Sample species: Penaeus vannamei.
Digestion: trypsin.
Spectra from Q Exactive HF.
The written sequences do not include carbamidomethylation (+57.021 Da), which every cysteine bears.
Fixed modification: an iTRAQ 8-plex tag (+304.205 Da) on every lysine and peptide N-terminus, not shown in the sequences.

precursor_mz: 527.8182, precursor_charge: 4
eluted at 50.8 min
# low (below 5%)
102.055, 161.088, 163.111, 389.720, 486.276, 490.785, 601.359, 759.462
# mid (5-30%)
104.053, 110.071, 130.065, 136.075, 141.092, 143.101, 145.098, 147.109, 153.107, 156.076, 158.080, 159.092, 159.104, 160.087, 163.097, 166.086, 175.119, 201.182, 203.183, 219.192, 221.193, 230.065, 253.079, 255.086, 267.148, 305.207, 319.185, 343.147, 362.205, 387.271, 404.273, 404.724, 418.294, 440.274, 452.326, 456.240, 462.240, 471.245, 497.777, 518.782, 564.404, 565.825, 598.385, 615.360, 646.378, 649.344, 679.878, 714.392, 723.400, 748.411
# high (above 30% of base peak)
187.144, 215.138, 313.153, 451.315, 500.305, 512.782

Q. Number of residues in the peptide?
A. 10 amino acid residues.

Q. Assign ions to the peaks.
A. 451.315 -> y_1; 564.404 -> y_2; 440.274 -> y_5(2+); 500.305 -> b_3(2+); 565.825 -> b_4(2+); 615.360 -> b_5(2+); 679.878 -> b_6(2+); 723.400 -> b_7(2+); 714.392 -> b_7-H2O(2+); 102.055 -> imm. E; 104.053 -> imm. M

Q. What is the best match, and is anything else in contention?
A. FKDMVESVIK
Confidence: near certain